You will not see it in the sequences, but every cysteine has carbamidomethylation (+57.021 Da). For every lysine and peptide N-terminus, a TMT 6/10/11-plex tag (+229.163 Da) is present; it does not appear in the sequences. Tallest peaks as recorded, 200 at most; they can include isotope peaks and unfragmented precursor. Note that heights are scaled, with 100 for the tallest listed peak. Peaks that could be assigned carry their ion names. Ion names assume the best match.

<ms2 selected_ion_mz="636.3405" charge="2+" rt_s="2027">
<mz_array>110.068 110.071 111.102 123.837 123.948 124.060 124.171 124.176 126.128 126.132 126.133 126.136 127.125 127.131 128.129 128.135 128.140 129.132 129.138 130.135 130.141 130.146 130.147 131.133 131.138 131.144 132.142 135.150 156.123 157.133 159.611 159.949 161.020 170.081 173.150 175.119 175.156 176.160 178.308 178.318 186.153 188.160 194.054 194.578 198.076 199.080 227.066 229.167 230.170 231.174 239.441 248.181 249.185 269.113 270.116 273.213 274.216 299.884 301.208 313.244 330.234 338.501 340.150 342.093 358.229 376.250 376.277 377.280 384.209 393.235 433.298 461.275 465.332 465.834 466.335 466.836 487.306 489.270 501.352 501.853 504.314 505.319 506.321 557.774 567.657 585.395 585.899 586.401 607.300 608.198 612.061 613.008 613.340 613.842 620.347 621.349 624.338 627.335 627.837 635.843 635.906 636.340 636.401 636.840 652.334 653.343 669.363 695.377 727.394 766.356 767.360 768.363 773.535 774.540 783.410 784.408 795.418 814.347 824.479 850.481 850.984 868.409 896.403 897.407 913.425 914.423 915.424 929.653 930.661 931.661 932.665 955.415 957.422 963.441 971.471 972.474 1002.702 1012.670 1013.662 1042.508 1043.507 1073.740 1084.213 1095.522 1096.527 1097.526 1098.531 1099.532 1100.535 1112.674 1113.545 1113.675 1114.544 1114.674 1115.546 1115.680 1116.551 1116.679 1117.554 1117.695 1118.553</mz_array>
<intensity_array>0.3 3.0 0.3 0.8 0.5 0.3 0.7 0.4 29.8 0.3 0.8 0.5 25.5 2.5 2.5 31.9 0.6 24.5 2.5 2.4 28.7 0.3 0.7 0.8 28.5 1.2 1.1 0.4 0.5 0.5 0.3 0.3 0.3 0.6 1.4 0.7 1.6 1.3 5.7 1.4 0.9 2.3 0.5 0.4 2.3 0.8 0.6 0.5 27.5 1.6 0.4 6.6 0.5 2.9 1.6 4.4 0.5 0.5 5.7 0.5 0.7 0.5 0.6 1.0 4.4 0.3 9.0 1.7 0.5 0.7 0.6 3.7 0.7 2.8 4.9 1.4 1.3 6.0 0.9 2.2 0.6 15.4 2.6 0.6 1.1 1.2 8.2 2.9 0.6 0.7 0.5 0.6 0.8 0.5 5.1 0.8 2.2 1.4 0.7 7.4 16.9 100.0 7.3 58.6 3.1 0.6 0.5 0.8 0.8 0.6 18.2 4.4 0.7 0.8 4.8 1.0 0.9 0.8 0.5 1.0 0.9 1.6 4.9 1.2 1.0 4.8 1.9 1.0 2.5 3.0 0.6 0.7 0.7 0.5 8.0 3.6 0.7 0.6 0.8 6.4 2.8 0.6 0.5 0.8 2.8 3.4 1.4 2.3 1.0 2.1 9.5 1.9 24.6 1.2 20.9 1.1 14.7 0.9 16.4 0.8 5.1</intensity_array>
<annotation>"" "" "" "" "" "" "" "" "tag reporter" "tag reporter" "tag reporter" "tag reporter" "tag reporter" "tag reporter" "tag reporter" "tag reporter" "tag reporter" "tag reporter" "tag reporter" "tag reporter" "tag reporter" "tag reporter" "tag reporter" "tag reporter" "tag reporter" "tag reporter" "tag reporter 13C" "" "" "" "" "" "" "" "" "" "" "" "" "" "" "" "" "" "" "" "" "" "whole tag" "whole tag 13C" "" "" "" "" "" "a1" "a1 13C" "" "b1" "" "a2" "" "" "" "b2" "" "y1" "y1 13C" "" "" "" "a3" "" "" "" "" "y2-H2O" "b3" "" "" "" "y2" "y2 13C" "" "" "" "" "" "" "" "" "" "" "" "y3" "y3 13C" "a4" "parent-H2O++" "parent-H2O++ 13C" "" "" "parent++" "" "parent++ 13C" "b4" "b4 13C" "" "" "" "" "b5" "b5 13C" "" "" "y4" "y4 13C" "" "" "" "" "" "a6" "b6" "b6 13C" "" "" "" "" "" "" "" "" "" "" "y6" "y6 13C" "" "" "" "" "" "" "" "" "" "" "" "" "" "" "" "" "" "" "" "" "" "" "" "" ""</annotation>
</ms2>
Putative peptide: AGMYDEK
Posterior probability: 0.99
Not ruled out: none close
Mods: only the fixed ones
Molecular formula: C50[13C]8H92N10[15N]2O17S
Monoisotopic mass: 1270.6633 Da
Precursor neutral mass: 1270.666 Da
Order not shown by the fragments: none

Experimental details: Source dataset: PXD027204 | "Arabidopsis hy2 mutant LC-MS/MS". The biological material was derived from Arabidopsis thaliana. The sample: strain: Col-4; material: seedlings; genotype: wild type; medium: half-strength Murashige and Skoog, 1% sucrose, agar; fraction: 5. The protein sample was treated with trypsin for digestion. The instrument was Orbitrap Fusion Lumos, and the fragmentation method was HCD.